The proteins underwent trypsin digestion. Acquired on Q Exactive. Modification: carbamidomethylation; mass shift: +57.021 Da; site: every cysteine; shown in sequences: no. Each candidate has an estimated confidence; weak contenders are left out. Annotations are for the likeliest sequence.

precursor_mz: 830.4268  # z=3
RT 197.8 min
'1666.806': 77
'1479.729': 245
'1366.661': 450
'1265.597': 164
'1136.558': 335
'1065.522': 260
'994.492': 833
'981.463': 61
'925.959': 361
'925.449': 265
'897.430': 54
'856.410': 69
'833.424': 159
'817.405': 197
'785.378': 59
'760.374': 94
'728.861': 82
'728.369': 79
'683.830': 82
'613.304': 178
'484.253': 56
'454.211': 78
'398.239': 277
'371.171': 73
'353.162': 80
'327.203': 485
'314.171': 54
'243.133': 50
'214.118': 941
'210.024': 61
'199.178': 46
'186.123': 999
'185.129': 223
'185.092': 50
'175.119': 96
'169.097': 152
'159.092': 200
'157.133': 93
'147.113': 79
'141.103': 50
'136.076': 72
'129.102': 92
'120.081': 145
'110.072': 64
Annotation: 175.119 = y1+ +R | 613.304 = y4+ +YQF | 760.374 = y5+ +F | 897.430 = y6+ +H | 994.492 = y7+ +P | 1065.522 = y8+ +A | 1136.558 = y9+ +A | 1265.597 = y10+ +E | 1366.661 = y11+ +T | 683.830 = y11++ | 1479.729 = y12+ +L | 833.424 = y13++ +W | 925.449 = y15++ +PS | 214.118 = b2+ +NV | 327.203 = b3+ +I | 398.239 = b4+ +A | 981.463 = y16-NH3++ | 186.123 = a2+ | 141.103 = int(AP-CO) | 157.133 = int(IA-CO) | 169.097 = int(AP) | 185.092 = int(PS) | 185.129 = int(IA) | 243.133 = int(IE) | 314.171 = int(AIE) | 353.162 = int(PSW-H2O) | 371.171 = int(PSW) | 484.253 = int(PSWL) | 110.072 = immonium H | 120.081 = immonium F | 136.076 = immonium Y | 159.092 = immonium W | 925.959 = y15++ isotope
Sequence: NVIAIEPSWLTEAAPHFYQFR
Confidence: 0.99
PTMs: none; Elemental formula: C118H169N29O31; Theoretical neutral mass: 2488.2539 Da; Mass error: +1.9 ppm; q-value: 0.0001; Observed mass: 2488.259 Da; Residues the ladder does not order: N1-V2, I5-E6, P7-S8, Y18-F20